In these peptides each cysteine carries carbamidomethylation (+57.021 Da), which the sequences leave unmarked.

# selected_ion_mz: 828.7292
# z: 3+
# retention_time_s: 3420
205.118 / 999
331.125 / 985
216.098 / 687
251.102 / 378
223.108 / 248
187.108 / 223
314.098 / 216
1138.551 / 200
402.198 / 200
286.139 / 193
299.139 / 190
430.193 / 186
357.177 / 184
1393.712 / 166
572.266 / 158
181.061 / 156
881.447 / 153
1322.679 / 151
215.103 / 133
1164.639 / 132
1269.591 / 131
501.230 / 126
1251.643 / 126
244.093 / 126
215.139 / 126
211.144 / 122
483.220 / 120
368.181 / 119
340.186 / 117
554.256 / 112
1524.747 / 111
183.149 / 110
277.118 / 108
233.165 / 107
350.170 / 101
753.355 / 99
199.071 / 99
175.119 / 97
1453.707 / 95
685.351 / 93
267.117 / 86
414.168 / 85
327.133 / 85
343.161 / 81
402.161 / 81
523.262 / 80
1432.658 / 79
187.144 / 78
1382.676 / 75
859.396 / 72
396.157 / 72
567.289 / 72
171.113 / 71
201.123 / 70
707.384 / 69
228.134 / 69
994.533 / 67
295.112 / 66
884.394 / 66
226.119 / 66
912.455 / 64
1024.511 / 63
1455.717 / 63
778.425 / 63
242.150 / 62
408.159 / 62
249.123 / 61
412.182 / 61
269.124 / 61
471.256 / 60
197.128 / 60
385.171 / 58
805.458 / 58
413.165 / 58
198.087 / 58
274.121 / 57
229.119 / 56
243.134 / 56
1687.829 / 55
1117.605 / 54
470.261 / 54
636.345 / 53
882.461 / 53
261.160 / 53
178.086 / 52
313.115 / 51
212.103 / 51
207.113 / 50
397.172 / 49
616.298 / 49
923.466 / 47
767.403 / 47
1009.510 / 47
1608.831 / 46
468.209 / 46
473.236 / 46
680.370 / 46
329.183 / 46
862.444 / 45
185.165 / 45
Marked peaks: 205.118 y2 +SV; 368.181 y3 +Y; 216.098 b2 +SQ; 331.125 b3 +D; 430.193 b4 +V; 501.230 b5 +A; 572.266 b6 +A; 685.351 b7 +I; 187.108 y2-H2O; 350.170 y3-H2O; 198.087 b2-H2O; 199.071 b2-NH3; 313.115 b3-H2O; 314.098 b3-NH3; 412.182 b4-H2O; 413.165 b4-NH3; 483.220 b5-H2O; 554.256 b6-H2O; 402.198 a4; 473.236 a5; 242.150 internal VAA; 286.139 internal DVA; 329.183 internal INT; 340.186 internal PLE; 343.161 internal QDV; 357.177 internal DVAA; 396.157 internal YYS-H2O; 408.159 internal FEM; 414.168 internal YYS; 616.298 internal PLEFE
Rank 1: SQDVAAINTAVHPLEFEMYYSV (fairly confident)
Mods: none
Formula: C112H166N26O36S
Monoisotopic mass: 2483.1679 Da
Matched intensity: 48%
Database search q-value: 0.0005
From protein: Glutamine synthetase (glnA, B6EGQ9)
Residues: 448-469
Taxon: Aliivibrio salmonicida
Measured neutral mass: 2483.166 Da
Stretches of unproven order: S1-Q2, N8-Y19, S21-V22

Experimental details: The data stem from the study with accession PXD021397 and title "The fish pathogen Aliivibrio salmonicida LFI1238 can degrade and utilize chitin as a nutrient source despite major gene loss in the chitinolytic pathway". The specimen is from Aliivibrio salmonicida LFI1238. The proteins were cleaved with trypsin. Setup: Q Exactive, HCD.